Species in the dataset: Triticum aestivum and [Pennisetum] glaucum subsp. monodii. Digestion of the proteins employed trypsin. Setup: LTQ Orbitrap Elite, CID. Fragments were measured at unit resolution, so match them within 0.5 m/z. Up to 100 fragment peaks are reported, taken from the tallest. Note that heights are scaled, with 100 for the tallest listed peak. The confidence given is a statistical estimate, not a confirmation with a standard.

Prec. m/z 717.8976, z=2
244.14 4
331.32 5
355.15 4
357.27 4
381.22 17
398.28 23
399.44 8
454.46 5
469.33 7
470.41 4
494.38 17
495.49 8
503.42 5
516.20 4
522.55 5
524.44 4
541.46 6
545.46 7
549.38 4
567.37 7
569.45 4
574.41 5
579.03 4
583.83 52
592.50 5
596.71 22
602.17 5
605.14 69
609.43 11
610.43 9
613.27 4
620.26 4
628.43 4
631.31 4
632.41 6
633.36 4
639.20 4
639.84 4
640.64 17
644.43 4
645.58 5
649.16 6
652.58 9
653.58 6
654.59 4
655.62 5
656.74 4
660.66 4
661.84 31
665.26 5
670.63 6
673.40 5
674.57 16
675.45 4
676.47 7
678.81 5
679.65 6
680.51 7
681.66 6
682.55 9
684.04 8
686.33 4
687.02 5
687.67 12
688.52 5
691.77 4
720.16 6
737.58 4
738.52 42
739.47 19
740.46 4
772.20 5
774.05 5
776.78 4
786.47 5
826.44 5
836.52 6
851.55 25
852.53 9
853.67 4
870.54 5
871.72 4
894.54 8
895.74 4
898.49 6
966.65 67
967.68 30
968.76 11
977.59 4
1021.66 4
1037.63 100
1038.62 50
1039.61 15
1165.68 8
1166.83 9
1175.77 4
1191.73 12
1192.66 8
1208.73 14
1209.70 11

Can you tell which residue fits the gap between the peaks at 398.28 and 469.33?
The distance between the peaks is 71.05, which fits the residue mass of alanine (A), 71.04.

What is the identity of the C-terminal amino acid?
Lysine (K)

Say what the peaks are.
| m/z | ion |
|---|---|
| 331.32 | y3 +LAK |
| 494.38 | y4 +Y |
| 609.43 | y5 +D |
| 738.52 | y6 +E |
| 851.55 | y7 +I |
| 966.65 | y8 +D |
| 1037.63 | y9 +A |
| 1208.73 | y10 +K(+43.01) |
| 605.14 | y10^2 |
| 661.84 | y11^2 +L |
| 398.28 | b3 +ILK(+43.01) |
| 469.33 | b4 +A |
| 1191.73 | y10-NH3 |
| 652.58 | y11-H2O^2 |
| 381.22 | b3-NH3 |
| 567.37 | b5-NH3 |
| 680.51 | b6-NH3 |
| 399.44 | b3 13C |
| 739.47 | y6 13C |
| 852.53 | y7 13C |
| 967.68 | y8 13C |
| 1038.62 | y9 13C |
| 1192.66 | y10-NH3 13C |
| 1209.70 | y10 13C |

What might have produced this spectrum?
1. ILK(+43.01)ADIEDYLAK, high

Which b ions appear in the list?
b3 and b4.

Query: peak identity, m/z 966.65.
It is y8 at m/z 966.65: the last 8 residues (DIEDYLAK), charge 1+.